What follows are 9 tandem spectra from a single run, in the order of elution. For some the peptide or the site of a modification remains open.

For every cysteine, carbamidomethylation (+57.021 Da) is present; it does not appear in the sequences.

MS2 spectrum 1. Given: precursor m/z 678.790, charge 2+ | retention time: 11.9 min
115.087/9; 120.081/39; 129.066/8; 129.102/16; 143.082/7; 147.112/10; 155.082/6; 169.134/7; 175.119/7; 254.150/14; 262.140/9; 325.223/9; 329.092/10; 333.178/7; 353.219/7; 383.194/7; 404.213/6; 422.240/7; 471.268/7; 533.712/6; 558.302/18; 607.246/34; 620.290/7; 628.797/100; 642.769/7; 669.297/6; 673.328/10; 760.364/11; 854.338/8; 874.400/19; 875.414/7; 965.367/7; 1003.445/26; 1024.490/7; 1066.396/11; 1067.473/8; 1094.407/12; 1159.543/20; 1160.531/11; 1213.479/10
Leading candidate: ECGADCAK(carb)FQK
Probability correct: 0.30
Other contenders: (carb)-ECGADCAKFQK (confidence 0.05)
Interpreted peaks (best match): 120.081 -> imm F | 129.102 -> y1-H2O | 147.112 -> y1 | 329.092 -> b3-H2O | 422.240 -> y3 | 1067.473 -> y9

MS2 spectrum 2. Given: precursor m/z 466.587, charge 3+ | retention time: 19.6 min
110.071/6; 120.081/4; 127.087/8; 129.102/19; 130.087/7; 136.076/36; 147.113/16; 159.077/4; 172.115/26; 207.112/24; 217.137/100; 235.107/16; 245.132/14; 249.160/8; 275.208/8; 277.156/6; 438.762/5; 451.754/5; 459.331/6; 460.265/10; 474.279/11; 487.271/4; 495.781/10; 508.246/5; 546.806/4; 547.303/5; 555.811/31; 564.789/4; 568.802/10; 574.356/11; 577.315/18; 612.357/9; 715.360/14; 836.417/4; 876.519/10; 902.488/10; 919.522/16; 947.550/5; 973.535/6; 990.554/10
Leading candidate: MIYASSK(carb)DAIKK
Probability correct: 0.85
Calculated mass: 1396.7384 Da
Share of listed intensity explained: 71%
Interpreted peaks: 129.102 -> y1-H2O | 130.087 -> y1-NH3 | 136.076 -> imm Y | 147.113 -> y1 | 159.077 -> int(AS) | 207.112 -> int(YA-CO) | 217.137 -> a2 | 235.107 -> int(YA) | 245.132 -> b2 | 249.160 -> int(IY-CO) | 275.208 -> y2 | 277.156 -> int(IY) | 451.754 -> y8-NH3 2+ | 459.331 -> y4 | 460.265 -> y8 2+ | 487.271 -> y9-NH3 2+ | 495.781 -> y9 2+ | 568.802 -> y10-NH3 2+ | 574.356 -> y5 | 577.315 -> y10 2+ | 902.488 -> y8-NH3 | 919.522 -> y8 | 973.535 -> y9-NH3 | 990.554 -> y9

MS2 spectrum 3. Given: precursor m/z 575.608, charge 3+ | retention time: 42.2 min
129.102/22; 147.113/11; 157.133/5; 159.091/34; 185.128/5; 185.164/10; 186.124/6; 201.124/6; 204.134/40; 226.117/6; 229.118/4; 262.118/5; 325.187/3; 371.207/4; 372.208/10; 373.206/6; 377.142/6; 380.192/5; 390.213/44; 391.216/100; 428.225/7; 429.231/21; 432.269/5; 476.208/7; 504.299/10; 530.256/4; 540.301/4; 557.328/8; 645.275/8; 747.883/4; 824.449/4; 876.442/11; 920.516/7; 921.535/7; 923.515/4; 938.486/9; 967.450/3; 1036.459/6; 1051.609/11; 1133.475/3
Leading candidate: VIEHIMEDLDTNAD(-h2o)K
Probability correct: 0.25
Other contenders: VIEHIMEDLDT(-h2o)NADK (confidence 0.10)
Interpreted peaks (best match): 129.102 -> y1-H2O | 147.113 -> y1 | 185.164 -> a2 | 226.117 -> y2-H2O | 530.256 -> y5 | 645.275 -> y6 | 967.450 -> b8 | 1133.475 -> y10

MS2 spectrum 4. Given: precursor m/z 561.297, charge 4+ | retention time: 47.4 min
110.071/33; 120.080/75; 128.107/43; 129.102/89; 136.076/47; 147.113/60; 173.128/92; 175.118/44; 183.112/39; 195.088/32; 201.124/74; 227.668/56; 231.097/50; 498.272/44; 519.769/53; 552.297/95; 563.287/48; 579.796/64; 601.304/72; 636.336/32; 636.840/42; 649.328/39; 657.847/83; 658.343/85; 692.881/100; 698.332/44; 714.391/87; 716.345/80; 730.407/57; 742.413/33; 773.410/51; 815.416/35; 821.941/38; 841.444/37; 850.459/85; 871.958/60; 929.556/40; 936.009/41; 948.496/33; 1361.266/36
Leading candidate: VTEGLTDVILYHQPDDK(carb)KK
Probability correct: 0.50
Other contenders: VTEGLTDVILYHQPDDKK(carb)K (confidence 0.30)
Interpreted peaks (best match): 110.071 -> imm H | 129.102 -> y1-H2O | 136.076 -> imm Y | 147.113 -> y1 | 173.128 -> a2 | 183.112 -> b2-H2O | 201.124 -> b2 | 231.097 -> int(TE) | 519.769 -> y8 2+ | 601.304 -> y9 2+ | 649.328 -> y10-NH3 2+ | 657.847 -> y10 2+ | 658.343 -> y5-H2O | 698.332 -> b7-H2O | 714.391 -> y11 2+ | 716.345 -> b7 | 773.410 -> y6 | 815.416 -> b8 | 871.958 -> y14 2+ | 948.496 -> y16-NH3 2+

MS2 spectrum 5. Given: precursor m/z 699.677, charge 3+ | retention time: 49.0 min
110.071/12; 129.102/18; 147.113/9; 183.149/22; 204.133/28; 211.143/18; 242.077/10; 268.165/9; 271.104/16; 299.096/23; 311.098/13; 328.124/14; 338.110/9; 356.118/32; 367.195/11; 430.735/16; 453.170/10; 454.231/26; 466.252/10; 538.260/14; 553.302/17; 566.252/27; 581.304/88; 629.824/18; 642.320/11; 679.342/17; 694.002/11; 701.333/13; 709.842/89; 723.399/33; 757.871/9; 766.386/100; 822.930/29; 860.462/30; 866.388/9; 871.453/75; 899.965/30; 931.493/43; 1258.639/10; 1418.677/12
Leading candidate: GD(-h2o)SGGPLLCNNVAHGIVSYGK
Probability correct: 0.55
Other contenders: GDS(-h2o)GGPLLCNNVAHGIVSYGK (confidence 0.35)
Protein: Cathepsin G (CTSG, P08311)
Interpreted peaks (best match): 110.071 -> imm H | 129.102 -> y1-H2O | 147.113 -> y1 | 183.149 -> int(PL-CO) | 204.133 -> y2 | 211.143 -> int(PL) | 242.077 -> b3 | 268.165 -> int(GPL) | 271.104 -> a4 | 299.096 -> b4 | 328.124 -> a5 | 338.110 -> b5-H2O | 356.118 -> b5 | 367.195 -> y3 | 430.735 -> y8 2+ | 453.170 -> b6 | 454.231 -> y4 | 466.252 -> y9 2+ | 538.260 -> a7 | 553.302 -> y5 | 566.252 -> b7 | 629.824 -> y12 2+ | 679.342 -> b8 | 694.002 -> precursor-NH3 3+ | 701.333 -> y13-NH3 2+ | 709.842 -> y13 2+ | 723.399 -> y7 | 757.871 -> y14-NH3 2+ | 766.386 -> y14 2+ | 822.930 -> y15 2+ | 860.462 -> y8 | 871.453 -> y16 2+ | 899.965 -> y17 2+ | 931.493 -> y9 | 1258.639 -> y12 | 1418.677 -> y13

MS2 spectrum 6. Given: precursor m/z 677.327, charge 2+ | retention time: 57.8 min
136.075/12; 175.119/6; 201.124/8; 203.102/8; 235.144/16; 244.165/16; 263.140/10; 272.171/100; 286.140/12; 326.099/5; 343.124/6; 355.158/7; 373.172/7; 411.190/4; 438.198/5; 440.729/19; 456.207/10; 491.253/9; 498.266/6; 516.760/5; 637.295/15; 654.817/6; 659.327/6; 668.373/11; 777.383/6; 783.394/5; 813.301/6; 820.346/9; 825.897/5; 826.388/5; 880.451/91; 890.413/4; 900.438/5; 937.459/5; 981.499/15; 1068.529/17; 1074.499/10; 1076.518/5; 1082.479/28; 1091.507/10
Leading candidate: YVANFDEKDPR
Probability correct: 0.40
Interpreted peaks: 136.075 -> imm Y | 175.119 -> y1 | 235.144 -> a2 | 263.140 -> b2 | 272.171 -> y2 | 373.172 -> int(DEK) | 498.266 -> y4-NH3 | 1082.479 -> b9 | 1091.507 -> y9

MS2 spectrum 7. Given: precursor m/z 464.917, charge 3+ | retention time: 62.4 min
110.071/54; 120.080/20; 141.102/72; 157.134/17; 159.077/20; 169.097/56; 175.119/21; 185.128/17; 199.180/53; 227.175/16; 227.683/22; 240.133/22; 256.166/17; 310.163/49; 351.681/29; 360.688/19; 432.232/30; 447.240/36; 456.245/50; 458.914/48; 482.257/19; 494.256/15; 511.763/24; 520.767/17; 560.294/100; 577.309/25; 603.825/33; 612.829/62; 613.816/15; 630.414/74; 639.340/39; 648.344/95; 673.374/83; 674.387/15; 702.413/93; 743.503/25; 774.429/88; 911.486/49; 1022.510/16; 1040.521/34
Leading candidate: PAAIEHTIQWAR
Probability correct: 0.99
Calculated mass: 1391.7310 Da
Share of listed intensity explained: 77%
Protein: Ubiquitin-like modifier-activating enzyme 6 (UBA6, A0AVT1)
Interpreted peaks: 110.071 -> imm H | 141.102 -> a2 | 157.134 -> int(AI-CO) | 169.097 -> b2 | 175.119 -> y1 | 185.128 -> int(AI) | 240.133 -> b3 | 256.166 -> int(AAI) | 310.163 -> b6 2+ | 351.681 -> b7-H2O 2+ | 360.688 -> b7 2+ | 432.232 -> y3 | 447.240 -> y7-H2O 2+ | 456.245 -> y7 2+ | 458.914 -> precursor-H2O 3+ | 482.257 -> b5 | 511.763 -> y8-H2O 2+ | 520.767 -> y8 2+ | 560.294 -> y4 | 577.309 -> y9 2+ | 603.825 -> y10-H2O 2+ | 612.829 -> y10 2+ | 639.340 -> y11-H2O 2+ | 648.344 -> y11 2+ | 673.374 -> y5 | 774.429 -> y6 | 911.486 -> y7 | 1022.510 -> y8-H2O | 1040.521 -> y8

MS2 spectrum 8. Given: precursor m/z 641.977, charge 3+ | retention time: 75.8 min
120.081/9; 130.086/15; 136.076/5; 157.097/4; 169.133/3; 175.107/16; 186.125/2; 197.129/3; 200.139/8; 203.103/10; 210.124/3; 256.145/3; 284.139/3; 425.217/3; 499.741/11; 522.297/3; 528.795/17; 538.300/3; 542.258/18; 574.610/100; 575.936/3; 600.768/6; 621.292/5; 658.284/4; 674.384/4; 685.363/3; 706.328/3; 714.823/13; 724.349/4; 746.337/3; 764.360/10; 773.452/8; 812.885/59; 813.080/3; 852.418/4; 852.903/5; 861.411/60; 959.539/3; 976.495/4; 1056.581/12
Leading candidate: TTPPVLDSDGSFFLYSR and a sodium ion in place of a proton (+21.982 Da), position not fixed by the fragments
Probability correct: 0.90
Protein: Immunoglobulin heavy constant gamma 4 (IGHG4, P01861)
Interpreted peaks: 120.081 -> imm F | 136.076 -> imm Y | 169.133 -> int(PV-CO) | 175.107 -> a2 | 197.129 -> int(PV) | 203.103 -> b2 | 425.217 -> y3 | 522.297 -> int(PPVLD) | 538.300 -> y4 | 542.258 -> y14 3+ | 574.610 -> y15 3+ | 600.768 -> y10 2+ | 658.284 -> y11 2+ | 685.363 -> y5 | 714.823 -> y12 2+ | 764.360 -> y13 2+ | 812.885 -> y14 2+ | 852.903 -> y15-NH3 2+ | 861.411 -> y15 2+ | 976.495 -> y8

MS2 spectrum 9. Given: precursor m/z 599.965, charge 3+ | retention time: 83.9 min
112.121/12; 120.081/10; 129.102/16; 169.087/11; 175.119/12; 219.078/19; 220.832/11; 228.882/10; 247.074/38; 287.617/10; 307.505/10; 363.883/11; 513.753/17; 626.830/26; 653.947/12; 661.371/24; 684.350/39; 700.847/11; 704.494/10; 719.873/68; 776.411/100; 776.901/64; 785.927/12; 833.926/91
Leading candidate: MDLADLLTQNPELFR with a sodium ion in place of a proton (+21.982 Da); the site is not settled
Probability correct: 0.90
Protein: Ubiquitin/ISG15-conjugating enzyme E2 L6 (UBE2L6, O14933)
Interpreted peaks: 120.081 -> imm F | 175.119 -> y1 | 219.078 -> a2 | 247.074 -> b2 | 513.753 -> y8 2+ | 626.830 -> y10 2+ | 684.350 -> y11 2+ | 719.873 -> y12 2+ | 776.411 -> y13 2+ | 833.926 -> y14 2+

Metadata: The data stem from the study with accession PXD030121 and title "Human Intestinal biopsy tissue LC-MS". Sample from Homo sapiens. Recorded for this sample: material: colon biopsy tissue; clinical group: severe ulcerative colitis; treatment: none (no infliximab history). The proteins were cleaved with trypsin. Acquired on Orbitrap Exploris 480 with HCD.